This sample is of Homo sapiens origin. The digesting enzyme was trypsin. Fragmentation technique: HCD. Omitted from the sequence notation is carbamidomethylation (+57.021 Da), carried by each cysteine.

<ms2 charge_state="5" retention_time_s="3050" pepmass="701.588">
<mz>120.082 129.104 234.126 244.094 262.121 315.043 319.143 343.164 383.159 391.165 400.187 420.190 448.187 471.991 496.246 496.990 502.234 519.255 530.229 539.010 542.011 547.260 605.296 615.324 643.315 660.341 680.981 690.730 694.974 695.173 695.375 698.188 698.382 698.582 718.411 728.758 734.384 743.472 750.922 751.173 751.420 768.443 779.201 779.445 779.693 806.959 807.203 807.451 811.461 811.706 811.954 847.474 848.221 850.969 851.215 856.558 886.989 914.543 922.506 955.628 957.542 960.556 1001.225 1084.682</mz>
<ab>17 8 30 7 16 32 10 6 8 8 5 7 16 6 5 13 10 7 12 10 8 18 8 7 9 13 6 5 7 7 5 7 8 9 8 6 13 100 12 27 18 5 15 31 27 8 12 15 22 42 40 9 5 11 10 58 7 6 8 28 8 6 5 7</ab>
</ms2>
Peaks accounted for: 605.296 [y5] | 496.246 [y8++] | 886.989 [y15++] | 922.506 [y16++] | 690.730 [y18+++] | 262.121 [b2] | 391.165 [b3] | 234.126 [a2] | 698.188 [precursor-NH3^5] | 120.082 [Imm-F] | 698.382 [precursor-NH3^5 isotope] | 698.582 [precursor-NH3^5 2nd isotope]
Top candidate: NFELMEAEKTKLLIAAQKQKVVEKEAETER - 0.60
Measured neutral mass: 3502.904 Da